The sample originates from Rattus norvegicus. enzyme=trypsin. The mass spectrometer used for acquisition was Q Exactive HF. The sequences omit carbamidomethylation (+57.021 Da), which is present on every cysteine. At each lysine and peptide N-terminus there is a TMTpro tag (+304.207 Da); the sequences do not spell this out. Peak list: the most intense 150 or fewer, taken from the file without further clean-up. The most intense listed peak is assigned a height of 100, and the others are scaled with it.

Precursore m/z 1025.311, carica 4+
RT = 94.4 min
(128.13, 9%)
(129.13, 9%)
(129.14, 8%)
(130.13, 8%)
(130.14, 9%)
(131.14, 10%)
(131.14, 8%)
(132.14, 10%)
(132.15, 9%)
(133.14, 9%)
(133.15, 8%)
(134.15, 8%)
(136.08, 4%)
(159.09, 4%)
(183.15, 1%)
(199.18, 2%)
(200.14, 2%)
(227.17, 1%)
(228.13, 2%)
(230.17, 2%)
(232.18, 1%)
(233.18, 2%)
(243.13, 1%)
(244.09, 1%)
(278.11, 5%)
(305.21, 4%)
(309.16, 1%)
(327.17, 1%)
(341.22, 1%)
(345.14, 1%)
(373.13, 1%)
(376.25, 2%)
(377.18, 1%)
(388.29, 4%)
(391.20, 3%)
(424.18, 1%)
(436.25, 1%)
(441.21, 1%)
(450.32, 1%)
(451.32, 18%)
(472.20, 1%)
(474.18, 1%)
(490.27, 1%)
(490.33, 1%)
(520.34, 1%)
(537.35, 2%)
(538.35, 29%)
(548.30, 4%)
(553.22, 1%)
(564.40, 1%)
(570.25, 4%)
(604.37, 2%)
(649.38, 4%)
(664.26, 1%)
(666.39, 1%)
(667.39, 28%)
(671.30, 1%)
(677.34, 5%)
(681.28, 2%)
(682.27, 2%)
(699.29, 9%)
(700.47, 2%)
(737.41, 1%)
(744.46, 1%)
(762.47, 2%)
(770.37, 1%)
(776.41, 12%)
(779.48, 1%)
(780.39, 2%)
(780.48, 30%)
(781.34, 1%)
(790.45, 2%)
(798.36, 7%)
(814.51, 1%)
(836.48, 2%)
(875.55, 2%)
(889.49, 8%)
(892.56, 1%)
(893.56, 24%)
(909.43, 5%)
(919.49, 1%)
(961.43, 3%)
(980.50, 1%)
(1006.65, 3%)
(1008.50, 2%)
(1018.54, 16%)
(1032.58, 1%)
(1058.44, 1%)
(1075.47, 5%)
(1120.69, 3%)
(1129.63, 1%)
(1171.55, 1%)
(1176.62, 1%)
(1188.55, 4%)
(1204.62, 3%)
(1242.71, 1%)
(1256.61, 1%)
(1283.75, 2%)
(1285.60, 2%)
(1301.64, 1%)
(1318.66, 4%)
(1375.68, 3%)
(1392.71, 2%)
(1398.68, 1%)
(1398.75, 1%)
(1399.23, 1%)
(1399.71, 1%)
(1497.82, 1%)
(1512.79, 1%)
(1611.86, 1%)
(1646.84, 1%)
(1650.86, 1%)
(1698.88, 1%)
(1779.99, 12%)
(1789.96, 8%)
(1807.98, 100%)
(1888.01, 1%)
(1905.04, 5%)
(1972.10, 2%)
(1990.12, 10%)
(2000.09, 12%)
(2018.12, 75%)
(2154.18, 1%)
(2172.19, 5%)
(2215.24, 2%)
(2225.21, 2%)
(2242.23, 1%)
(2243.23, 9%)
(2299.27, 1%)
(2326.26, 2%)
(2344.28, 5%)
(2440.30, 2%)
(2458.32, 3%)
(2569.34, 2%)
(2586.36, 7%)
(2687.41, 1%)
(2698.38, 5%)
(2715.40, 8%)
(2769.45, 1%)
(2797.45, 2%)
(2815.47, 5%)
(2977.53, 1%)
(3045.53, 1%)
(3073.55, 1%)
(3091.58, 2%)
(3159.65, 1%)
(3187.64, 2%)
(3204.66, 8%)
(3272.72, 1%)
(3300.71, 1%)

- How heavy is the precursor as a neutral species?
  4097.215 Da [(m/z − 1.00728) × 4].

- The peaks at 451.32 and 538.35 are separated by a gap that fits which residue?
  Measured gap 87.03 versus residue mass 87.03: a match to serine (S).

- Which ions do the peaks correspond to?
  128.13 tag reporter
129.13 tag reporter
129.14 tag reporter
130.13 tag reporter
130.14 tag reporter
131.14 tag reporter
131.14 tag reporter
132.14 tag reporter
132.15 tag reporter
133.14 tag reporter
133.15 tag reporter
134.15 tag reporter
136.08 imm(Y)
159.09 imm(W)
199.18 internal II-CO
200.14 internal NI-CO
227.17 internal II
228.13 internal NI
243.13 internal LE
244.09 internal NE
278.11 internal YN
305.21 intact tag
327.17 internal PGAT
341.22 internal NII
345.14 internal TNE
373.13 internal NEE
376.25 b1
377.18 internal VYN
391.20 internal YNI
436.25 internal PLPGA
441.21 internal PGATN
451.32 y1
472.20 internal NEEV
474.18 internal TNEE
490.27 internal VYNI
490.33 internal GK
520.34 y2-H2O
538.35 y2
548.30 b3
570.25 internal PGATNE
604.37 internal NGK
649.38 y3-H2O
667.39 y3
677.34 b4
700.47 internal GKPL
762.47 y4-H2O
776.41 b5
780.48 y4
790.45 internal WNGK
875.55 y5-H2O
889.49 b6
893.56 y5
919.49 y13-H2O²⁺
1006.65 y6
1018.54 b7
1120.69 y7
1176.62 a8
1204.62 b8
1283.75 y8
1301.64 b9-NH3
1318.66 b9
1375.68 b10
1399.23 b21-H2O²⁺
1779.99 a11
1789.96 b11-H2O
1807.98 b11
1888.01 b12-NH3
1905.04 b12
1990.12 a13
2000.09 b13-H2O
2018.12 b13
2154.18 b15-H2O
2172.19 b15
2215.24 a16
2225.21 b16-H2O
2243.23 b16
2326.26 b17-H2O
2344.28 b17
2440.30 b18-H2O
2458.32 b18
2569.34 b19-H2O
2698.38 b20-H2O
2797.45 b21-H2O
2815.47 b21
3187.64 b24-H2O
3300.71 b25-H2O

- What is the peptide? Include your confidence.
  AGDEVLEWNGKPLPGATNEEVYNIILESK (almost certain, 99%)

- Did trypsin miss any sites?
  No site was missed.